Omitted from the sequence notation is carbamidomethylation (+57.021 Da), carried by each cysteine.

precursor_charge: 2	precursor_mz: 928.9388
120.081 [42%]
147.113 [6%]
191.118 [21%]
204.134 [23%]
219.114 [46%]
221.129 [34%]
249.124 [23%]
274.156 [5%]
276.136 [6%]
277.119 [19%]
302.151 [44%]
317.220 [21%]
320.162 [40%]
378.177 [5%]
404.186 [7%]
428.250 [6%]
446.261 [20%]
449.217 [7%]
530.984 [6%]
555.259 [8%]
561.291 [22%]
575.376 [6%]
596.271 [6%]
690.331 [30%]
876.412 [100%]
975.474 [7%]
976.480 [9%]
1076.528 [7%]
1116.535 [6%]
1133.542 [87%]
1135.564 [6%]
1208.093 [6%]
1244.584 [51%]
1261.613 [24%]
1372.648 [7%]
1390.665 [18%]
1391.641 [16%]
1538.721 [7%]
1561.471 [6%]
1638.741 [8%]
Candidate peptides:
- FATFEQGTVWEDELGK [confident]
Modified residues: none; Formula: C85H121N19O28; Precursor error: +0.1 ppm; From protein: ATP-citrate synthase (LOC113505697, A0A7E5WTZ2); Location: 30-45; Stretches of unproven order: F1-A2
Peak assignments:
876.412,y7
1133.542,y10
1244.584,y11-17
219.114,b2
302.151,b3-18
120.081,imm F
320.162,b3
221.129,internal-TF-28
690.331,y6
1261.613,y11
204.134,y2
249.124,internal-TF
561.291,y5
317.220,y3
191.118,a2
446.261,y4
277.119,internal-FE
1390.665,y12
976.480,y8 13C
1638.741,y14
975.474,y8
449.217,b4-18
1076.528,y9
1372.648,y12-18
147.113,y1
1116.535,y10-17
428.250,y4-18
596.271,b5

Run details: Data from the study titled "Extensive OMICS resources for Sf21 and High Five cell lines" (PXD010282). The study covers Spodoptera frugiperda and Trichoplusia ni. Sample details: strain: High Five; material: cells; extract: tryptic peptides, high pH reversed-phase prefractionated; method: MaxQuant Andromeda peak list, HCD FTMS. Proteolytic enzyme: trypsin. Charge deconvolution was applied to those fragments whose charge was readable.